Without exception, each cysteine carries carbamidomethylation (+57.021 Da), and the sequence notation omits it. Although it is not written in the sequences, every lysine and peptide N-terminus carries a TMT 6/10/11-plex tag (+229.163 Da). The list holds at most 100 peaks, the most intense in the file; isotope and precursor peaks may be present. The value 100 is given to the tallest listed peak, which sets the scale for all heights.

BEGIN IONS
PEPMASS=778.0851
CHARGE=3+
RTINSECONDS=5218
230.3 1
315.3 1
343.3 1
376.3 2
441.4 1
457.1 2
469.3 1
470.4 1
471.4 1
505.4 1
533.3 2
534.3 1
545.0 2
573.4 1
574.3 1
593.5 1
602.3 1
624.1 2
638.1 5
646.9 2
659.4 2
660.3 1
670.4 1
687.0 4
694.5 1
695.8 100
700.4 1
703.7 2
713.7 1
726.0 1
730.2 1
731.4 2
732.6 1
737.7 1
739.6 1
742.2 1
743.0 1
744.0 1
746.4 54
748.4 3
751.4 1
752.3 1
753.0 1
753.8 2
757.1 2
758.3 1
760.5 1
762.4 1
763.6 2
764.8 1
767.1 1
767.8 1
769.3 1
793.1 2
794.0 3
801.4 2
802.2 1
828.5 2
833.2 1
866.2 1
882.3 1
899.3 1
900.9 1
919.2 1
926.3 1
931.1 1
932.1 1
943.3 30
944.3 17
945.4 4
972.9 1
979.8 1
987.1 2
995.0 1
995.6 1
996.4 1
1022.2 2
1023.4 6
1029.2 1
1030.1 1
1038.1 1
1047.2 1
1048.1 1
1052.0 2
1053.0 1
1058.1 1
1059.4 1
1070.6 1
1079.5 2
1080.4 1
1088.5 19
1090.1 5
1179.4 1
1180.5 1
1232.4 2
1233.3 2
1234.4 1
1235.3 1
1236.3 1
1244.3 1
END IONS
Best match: LQMEKGEDPVPTCLTR 0.99
Calculated mass: 2331.2332 Da
Cleavages seen: 5 of 15
Order not shown by the fragments: L1-E4, G6-E7, P9-T15
Explained peaks: 638.1 is b7++ | 695.8 is b8++ | 731.4 is b4+ | 943.3 is y8+ | 944.3 is y8+ iso1 | 1079.5 is b15++ | 1088.5 is b5+

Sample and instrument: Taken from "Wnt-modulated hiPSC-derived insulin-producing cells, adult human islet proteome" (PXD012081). Sampled organism(s): Homo sapiens. Sample conditions: run type: fraction series; material: hiPSC-derived pancreatic endocrine cells and adult pancreatic islets (mixed in TMT pool); extract: basic pH reversed-phase peptide fraction. The enzyme used for digestion was trypsin. Instrument used: Orbitrap Fusion. Fragmentation used: CID. MS2 resolution: low (0.5 m/z tolerance).